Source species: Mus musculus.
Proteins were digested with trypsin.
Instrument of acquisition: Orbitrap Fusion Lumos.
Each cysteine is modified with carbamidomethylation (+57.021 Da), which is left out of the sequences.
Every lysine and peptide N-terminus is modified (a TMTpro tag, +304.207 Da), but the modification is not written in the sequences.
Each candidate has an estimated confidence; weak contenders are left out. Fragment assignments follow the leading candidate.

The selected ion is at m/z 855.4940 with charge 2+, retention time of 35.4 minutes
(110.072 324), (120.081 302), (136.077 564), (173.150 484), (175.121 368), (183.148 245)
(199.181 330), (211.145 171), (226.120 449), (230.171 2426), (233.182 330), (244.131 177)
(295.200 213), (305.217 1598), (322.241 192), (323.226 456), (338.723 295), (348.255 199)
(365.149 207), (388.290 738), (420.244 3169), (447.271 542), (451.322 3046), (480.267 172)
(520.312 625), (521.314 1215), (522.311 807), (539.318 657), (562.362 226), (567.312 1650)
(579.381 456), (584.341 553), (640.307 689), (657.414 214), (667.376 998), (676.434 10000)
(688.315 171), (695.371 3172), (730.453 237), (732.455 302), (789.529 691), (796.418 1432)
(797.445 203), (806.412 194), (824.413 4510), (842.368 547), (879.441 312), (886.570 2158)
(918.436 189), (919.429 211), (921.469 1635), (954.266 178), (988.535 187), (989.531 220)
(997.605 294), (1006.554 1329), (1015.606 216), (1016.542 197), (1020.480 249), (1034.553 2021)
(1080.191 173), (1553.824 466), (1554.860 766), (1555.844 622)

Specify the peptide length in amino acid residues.
It has 9 residues.

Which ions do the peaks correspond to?
451.322 y1, 579.381 y2, 676.434 y3, 886.570 y5, 1015.606 y6, 420.244 b1, 567.312 b2, 695.371 b3, 824.413 b4, 921.469 b5, 1034.553 b6, 997.605 y6-H2O, 1016.542 b6-H2O, 539.318 a2, 667.376 a3, 796.418 a4, 1006.554 a6, 183.148 int. PL-CO, 211.145 int. PL, 226.120 int. PQ, 120.081 imm(F), 305.217 intact tag

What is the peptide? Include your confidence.
DFQEPLPQK
Confidence: 0.99

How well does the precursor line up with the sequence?
We calculate m/z 855.4895, so the error is +5.2 ppm.

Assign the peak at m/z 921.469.
m/z 921.469 represents b5, namely the first 5 residues (DFQEP), charge 1+.

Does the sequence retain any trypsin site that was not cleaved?
Missed sites: 0.

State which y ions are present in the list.
y1, y2, y3, y5 and y6.